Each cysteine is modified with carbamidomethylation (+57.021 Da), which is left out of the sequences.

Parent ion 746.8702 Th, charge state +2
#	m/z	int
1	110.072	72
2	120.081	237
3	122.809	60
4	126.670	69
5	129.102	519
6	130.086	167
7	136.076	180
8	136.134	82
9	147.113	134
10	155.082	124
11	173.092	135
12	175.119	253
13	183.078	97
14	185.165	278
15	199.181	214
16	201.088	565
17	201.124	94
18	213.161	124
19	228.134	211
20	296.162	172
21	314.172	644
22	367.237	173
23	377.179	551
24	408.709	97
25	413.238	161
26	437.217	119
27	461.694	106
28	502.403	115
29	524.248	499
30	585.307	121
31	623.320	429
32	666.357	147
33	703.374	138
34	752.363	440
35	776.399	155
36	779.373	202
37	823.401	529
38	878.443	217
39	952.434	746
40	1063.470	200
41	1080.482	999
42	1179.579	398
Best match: EALVQQ(deam)AEVFSDR
Assignment confidence: confident
Calculated mass: 1491.7205 Da | Intensity explained: 70% | Backbone bonds with an ion: 10 of 12 | Order not shown by the fragments: E1-A2, S11-D12
Fragment matches:
mz,ion
120.08,imm(F)
173.09,a2
175.12,y1
183.08,b2-H2O
185.17,internal LV-CO
201.09,b2
213.16,internal LV
228.13,internal VQ
296.16,b3-H2O
314.17,b3
377.18,y3
413.24,b4
524.25,y4
623.32,y5
752.36,y6
823.40,y7
952.43,y8
1063.47,y9-NH3
1080.48,y9
1179.58,y10

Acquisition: Species: Homo sapiens. Protein digestion was performed with trypsin. Fragmentation: HCD.